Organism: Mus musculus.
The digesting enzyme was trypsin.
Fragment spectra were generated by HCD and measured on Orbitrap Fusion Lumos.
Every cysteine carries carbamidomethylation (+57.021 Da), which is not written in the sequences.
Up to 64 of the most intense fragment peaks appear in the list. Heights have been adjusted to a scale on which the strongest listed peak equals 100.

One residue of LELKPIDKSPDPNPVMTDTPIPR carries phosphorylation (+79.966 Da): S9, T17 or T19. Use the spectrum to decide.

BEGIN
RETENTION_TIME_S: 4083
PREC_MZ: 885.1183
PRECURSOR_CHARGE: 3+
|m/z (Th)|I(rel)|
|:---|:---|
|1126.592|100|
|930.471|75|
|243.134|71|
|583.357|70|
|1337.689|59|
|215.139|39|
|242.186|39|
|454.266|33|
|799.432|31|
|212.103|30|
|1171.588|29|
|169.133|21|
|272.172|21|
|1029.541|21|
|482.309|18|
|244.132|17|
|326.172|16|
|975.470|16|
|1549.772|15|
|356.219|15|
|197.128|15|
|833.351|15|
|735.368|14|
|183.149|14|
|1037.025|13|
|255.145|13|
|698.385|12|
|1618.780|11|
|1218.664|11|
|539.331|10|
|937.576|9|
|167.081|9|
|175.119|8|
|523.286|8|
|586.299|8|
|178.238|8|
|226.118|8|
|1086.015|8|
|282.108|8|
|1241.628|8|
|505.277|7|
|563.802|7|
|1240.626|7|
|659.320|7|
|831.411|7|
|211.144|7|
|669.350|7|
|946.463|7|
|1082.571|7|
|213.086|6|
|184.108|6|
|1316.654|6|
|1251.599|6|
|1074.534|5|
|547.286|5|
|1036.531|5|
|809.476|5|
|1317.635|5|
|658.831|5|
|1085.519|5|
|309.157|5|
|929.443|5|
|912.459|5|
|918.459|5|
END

Modification site S9, peptide LELKPIDKS(+79.97)PDPNPVMTDTPIPR. Compatible with y8 at 930.471, y10 at 1126.592 and y12 at 1337.689: S9. Not compatible: T17. Fits S9, not T19: y5 at 583.357, y8 at 930.471 and y10 at 1126.592.

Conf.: 99%
Ion assignments: {"169.133": "internal-PV-CO", "175.119": "y1", "183.149": "internal-PI-CO", "184.108": "internal-PN-CO", "197.128": "internal-PV", "211.144": "internal-PI", "212.103": "internal-PN", "213.086": "internal-PD", "215.139": "a2", "242.186": "internal-LK", "243.134": "b2", "255.145": "y2-NH3", "272.172": "y2", "309.157": "internal-PNP", "326.172": "internal-PID", "356.219": "b3", "454.266": "internal-KPID", "482.309": "y4", "563.802": "y10^2", "583.357": "y5", "658.831": "b11^2", "669.350": "y12^2", "698.385": "y6", "799.432": "y7", "809.476": "b7", "912.459": "y8-H2O", "930.471": "y8", "937.576": "b8", "1029.541": "y9", "1036.531": "y19-H3PO4^2", "1085.519": "y19^2", "1086.015": "y19^2 iso1", "1126.592": "y10", "1218.664": "b11-H3PO4", "1240.626": "y11", "1241.628": "y11 iso1", "1316.654": "b11", "1337.689": "y12", "1549.772": "y14", "1618.780": "y15-H3PO4"}